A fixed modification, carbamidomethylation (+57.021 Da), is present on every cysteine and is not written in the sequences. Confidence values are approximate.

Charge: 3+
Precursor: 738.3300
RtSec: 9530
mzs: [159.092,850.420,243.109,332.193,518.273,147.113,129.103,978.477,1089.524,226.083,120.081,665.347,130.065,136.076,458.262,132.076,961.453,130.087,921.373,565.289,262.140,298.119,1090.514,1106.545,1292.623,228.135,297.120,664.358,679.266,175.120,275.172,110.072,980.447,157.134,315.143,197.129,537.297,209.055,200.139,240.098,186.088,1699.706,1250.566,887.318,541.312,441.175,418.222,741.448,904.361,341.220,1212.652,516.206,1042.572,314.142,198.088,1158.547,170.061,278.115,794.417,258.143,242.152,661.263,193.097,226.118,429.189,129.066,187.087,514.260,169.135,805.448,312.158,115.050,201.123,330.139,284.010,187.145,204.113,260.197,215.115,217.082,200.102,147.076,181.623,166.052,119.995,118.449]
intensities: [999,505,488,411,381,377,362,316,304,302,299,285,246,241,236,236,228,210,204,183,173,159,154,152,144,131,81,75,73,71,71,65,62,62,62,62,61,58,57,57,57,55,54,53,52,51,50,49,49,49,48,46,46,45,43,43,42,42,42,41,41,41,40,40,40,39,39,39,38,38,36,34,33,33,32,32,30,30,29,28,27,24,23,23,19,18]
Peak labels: 120.08 -> immonium F, 129.10 -> y(1)-H2O, 130.09 -> y(1)-NH3, 136.08 -> immonium Y, 147.11 -> y(1), 159.09 -> immonium W, 186.09 -> QG internal, 215.12 -> a(2), 217.08 -> SQ[+0.9840] internal, 226.08 -> b(2)-NH3, 243.11 -> b(2), 258.14 -> y(2)-NH3, 275.17 -> y(2), 278.12 -> YN internal, 330.14 -> b(3), 332.19 -> y(3), 429.19 -> NQW internal, 441.18 -> b(4)-H2O, 516.21 -> b(5), 518.27 -> y(4), 661.26 -> b(6)-H2O, 665.35 -> y(5), 679.27 -> b(6), 850.42 -> y(7), 921.37 -> b(8), 961.45 -> y(8)-NH3, 978.48 -> y(8), 1089.52 -> y(9)-NH3, 1106.55 -> y(9), 1292.62 -> y(10)
Peptide call: NQSQ[+0.9840]GYNQWQQGQFWGQK, probability 0.98
Error: -1.8 ppm
Intensity explained: 65%
Backbone bonds with an ion: 13 of 17
Protein: Heterogeneous nuclear ribonucleoprotein U (HNRNPU, Q00839)
Measured neutral mass: 2211.968 Da
Order taken from the database: N1-Q2, Q4-G5, N7-Q8, G12-Q13

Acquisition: Taxon: Homo sapiens. For digestion, trypsin was used. Ion dissociation was performed by HCD.